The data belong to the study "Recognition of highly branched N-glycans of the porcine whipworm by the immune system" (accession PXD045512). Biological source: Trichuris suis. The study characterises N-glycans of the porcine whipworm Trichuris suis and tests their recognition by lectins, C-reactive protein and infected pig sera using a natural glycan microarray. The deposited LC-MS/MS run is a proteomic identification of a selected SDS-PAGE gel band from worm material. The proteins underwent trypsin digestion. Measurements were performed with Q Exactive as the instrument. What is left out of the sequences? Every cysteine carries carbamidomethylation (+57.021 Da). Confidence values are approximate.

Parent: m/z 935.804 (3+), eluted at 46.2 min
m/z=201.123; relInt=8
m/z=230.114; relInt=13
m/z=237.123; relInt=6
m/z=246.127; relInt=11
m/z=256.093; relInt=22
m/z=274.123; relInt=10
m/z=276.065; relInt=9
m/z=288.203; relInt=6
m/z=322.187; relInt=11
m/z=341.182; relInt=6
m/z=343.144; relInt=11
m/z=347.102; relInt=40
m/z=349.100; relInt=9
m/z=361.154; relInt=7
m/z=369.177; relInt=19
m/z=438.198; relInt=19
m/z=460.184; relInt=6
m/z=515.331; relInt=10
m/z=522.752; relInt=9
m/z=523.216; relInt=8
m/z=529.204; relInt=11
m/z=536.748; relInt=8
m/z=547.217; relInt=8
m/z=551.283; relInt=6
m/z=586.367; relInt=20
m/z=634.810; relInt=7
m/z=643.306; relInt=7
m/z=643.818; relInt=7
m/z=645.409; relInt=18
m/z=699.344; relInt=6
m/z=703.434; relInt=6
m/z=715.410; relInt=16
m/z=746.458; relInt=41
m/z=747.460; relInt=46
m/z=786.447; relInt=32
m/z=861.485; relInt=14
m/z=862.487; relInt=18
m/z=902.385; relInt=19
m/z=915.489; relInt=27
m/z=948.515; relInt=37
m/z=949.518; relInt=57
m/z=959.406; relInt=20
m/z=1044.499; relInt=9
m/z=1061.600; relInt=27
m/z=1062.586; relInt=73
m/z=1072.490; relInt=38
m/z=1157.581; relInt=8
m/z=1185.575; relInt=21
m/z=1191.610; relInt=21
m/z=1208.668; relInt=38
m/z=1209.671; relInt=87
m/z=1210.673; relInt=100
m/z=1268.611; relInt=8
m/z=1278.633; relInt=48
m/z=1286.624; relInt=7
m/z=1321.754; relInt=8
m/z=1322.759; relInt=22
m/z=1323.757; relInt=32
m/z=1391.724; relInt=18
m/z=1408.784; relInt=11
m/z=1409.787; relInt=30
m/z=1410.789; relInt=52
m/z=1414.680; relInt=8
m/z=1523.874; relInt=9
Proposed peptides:
1. EGDRESIDGLLTQLSEFEAEANLLR 99%
Formula: C119H193N33O45
Theoretical neutral mass: 2804.3828 Da
Backbone bonds with an ion: 14 of 24
Species: Trichuris suis
Neutral mass: 2804.390 Da
Labelled peaks:
- y2+, 288.203
- y4+, 515.331
- y5+, 586.367
- y6+, 715.410
- y7+, 786.447
- y8+, 915.489
- y10+, 1191.610
- y11+, 1278.633
- y12+, 1391.724
- b8+, 902.385
- b9+, 959.406
- b10+, 1072.490
- b10++, 536.748
- b11+, 1185.575
- b12+, 1286.624
- b12++, 643.818
- b13+, 1414.680
- b12-H2O+, 1268.611
- b12-H2O++, 634.810
- a10+, 1044.499
- a11+, 1157.581
Probably mixed in: ADCLSIFLSDTPLLFR, charge 2, m/z 934.49; its peaks: y2+ 322.187, b3+ 347.102, b4+ 460.184, b5+ 547.217, y5+ 645.409, y6+ 746.458, y7+ 861.485, y8+ 948.515, y9+ 1061.600, y10+ 1208.668, y11+ 1321.754, y12+ 1408.784